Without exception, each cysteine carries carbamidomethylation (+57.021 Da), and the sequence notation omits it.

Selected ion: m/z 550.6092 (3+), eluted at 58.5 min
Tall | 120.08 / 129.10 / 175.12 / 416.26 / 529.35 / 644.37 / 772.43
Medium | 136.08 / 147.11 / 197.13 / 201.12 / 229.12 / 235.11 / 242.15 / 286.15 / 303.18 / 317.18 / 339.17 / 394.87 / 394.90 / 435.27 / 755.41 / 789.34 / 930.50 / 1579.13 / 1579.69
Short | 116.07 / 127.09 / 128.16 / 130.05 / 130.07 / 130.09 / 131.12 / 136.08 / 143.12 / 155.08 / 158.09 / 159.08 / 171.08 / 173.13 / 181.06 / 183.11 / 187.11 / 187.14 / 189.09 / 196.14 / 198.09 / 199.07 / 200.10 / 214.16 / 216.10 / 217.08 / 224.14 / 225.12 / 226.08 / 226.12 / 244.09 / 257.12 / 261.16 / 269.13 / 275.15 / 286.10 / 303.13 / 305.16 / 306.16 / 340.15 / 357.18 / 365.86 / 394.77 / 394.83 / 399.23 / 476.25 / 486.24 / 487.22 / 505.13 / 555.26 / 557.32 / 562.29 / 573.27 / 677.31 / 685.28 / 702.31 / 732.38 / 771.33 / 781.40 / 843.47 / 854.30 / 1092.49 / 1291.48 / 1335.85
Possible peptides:
1. QIDFSESAQDILQR | 0.99
Modifications: none
Formula: C70H112N20O26
Theoretical neutral mass: 1648.8057 Da
Backbone bonds with an ion: 10 of 13
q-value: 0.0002
Species: Schistosoma mansoni
Precursor neutral mass: 1648.806 Da
Order not fixed by the main ion series: Q1-I2, F4-E6
Peaks accounted for:
y1 +R 175.12
y2 +Q 303.18
y3 +L 416.26
y4 +I 529.35
y5 +D 644.37
y6 +Q 772.43
y7 +A 843.47
y8 +S 930.50
b2 +QI 242.15
b3 +D 357.18
y1-NH3 158.09
y2-NH3 286.15
y3-NH3 399.23
y6-NH3 755.41
b2-H2O 224.14
b2-NH3 225.12
b3-H2O 339.17
b3-NH3 340.15
b4-H2O 486.24
b4-NH3 487.22
b5-H2O 573.27
b6-H2O 702.31
b7-H2O 789.34
a2 214.16
int SA 159.08
int SE-CO 189.09
int SE-H2O 199.07
int AQ 200.10
int ID-CO 201.12
int QD-CO 216.10
int SE 217.08
int ID 229.12
int FS 235.11
int QD 244.09
Imm-F 120.08

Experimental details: The sample material stems from Schistosoma mansoni. Experimental condition: material: esophageal fragment; time: adult, 45 days after mouse infection. Peptides were produced with trypsin as the protease.